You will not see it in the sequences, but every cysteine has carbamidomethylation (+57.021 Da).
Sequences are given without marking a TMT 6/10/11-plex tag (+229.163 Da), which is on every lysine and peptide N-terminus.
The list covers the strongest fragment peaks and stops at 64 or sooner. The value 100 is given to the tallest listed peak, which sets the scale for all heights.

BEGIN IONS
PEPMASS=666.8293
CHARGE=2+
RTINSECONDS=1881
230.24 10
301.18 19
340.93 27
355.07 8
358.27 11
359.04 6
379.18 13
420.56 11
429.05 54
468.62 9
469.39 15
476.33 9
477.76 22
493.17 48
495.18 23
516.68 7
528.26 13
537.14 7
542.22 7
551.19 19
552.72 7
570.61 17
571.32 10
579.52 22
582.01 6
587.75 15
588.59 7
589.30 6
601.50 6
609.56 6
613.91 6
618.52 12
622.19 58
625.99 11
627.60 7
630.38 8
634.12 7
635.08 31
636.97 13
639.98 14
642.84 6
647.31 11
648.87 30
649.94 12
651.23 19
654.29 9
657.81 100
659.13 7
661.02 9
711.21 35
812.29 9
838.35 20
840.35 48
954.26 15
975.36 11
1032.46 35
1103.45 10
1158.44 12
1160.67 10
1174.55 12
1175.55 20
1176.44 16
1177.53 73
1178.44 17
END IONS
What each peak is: 379.18: y(3), 493.17: y(4), 622.19: y(5), 838.35: y(7), 975.36: y(8), 1032.46: y(9), 516.68: y(9)²⁺, 301.18: b(1), 358.27: b(2), 495.18: b(3), 711.21: b(5), 840.35: b(6), 954.26: b(7), 477.76: b(7)²⁺, 551.19: b(8)²⁺, 1158.44: b(9), 812.29: a(6), 657.81: p-H2O²⁺
Proposed peptide: AGHSEENFGR - almost certain
Monoisotopic mass: 1331.6421 Da | Intensity explained: 44% | Source protein: DNA helicase (PAPYR_6963, A0ABQ8UJ77) | Position in protein: 636-645 | Species: Paratrimastix pyriformis | Stretches of unproven order: S4-E5

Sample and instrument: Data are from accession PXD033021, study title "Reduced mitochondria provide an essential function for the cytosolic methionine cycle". Species of origin: Paratrimastix pyriformis. Conditions of this sample: material: cells; tmt channels: differential centrifugation subcellular fractions (LOPIT). The protease here was trypsin. The instrument was Orbitrap Fusion, and the fragmentation method was CID. The fragment scans are low resolution (about ±0.5 m/z).